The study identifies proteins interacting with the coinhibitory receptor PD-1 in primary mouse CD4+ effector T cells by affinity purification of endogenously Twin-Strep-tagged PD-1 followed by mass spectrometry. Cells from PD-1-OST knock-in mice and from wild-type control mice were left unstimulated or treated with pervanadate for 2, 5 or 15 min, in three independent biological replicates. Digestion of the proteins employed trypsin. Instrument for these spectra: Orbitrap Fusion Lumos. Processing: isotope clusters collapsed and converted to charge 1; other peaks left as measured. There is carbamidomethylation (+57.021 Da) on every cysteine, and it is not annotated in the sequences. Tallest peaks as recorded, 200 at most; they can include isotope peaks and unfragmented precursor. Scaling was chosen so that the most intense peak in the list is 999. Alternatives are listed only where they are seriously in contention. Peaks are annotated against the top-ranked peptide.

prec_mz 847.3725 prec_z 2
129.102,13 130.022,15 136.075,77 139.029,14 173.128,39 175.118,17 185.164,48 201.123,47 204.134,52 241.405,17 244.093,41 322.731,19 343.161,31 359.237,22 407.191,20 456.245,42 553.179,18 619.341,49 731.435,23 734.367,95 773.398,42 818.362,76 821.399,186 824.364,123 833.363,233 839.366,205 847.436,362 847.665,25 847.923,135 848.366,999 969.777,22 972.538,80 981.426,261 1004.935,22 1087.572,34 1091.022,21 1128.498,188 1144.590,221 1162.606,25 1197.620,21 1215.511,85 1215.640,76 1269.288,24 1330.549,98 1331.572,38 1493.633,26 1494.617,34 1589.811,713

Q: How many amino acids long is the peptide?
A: It contains 16 residues.

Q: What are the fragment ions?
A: 129.102 (y1-H2O) | 136.075 (immonium Y) | 173.128 (a2) | 201.123 (b2) | 204.134 (y2) | 244.093 (N[+0.9840]GA internal) | 619.341 (y7) | 734.367 (y8) | 821.399 (y9) | 981.426 (y10) | 1128.498 (y11) | 1330.549 (y13)

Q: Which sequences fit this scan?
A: VTYDSFCSN[+0.9840]GASSIGK - 0.99

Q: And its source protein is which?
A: Integrin beta-2 (Itgb2, P11835), residues 381 to 396.

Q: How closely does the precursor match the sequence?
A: The m/z calculates to 847.3723, so the error is +0.2 ppm.

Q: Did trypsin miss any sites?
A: None present.